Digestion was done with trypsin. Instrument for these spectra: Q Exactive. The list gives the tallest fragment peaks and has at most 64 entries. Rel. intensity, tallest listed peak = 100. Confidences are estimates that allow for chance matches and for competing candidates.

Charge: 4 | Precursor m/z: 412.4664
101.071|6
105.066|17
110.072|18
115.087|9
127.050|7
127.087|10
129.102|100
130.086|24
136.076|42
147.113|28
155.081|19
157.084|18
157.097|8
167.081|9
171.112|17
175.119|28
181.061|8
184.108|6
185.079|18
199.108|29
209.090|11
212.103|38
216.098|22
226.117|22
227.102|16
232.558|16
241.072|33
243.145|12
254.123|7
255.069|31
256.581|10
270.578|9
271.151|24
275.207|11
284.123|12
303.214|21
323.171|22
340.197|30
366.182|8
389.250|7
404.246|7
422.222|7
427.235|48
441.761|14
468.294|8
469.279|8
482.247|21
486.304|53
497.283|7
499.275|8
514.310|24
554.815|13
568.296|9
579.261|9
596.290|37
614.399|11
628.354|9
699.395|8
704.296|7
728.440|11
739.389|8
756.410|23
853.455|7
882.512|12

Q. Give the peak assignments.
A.
175.119 → y1 +R
303.214 → y2 +K
514.310 → y4 +PN
628.354 → y5 +N
699.395 → y6 +A
756.410 → y7 +G
427.235 → y8 2+ +P
271.151 → b2 +RN
482.247 → b4 +PN
596.290 → b5 +N
497.283 → y4-NH3
739.389 → y7-NH3
254.123 → b2-NH3
579.261 → b5-NH3
568.296 → a5
226.117 → internal-PGA
340.197 → internal-PNK

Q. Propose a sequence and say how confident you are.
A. RNPNNPTPGANPNKR [confident]

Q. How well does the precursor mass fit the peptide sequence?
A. Theory gives m/z 412.4672; the error is then -1.9 ppm.

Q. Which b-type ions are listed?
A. b2, b4 and b5.

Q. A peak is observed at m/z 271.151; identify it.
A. m/z 271.151 is assigned as b2, that is, the first 2 residues (RN), charge 1+.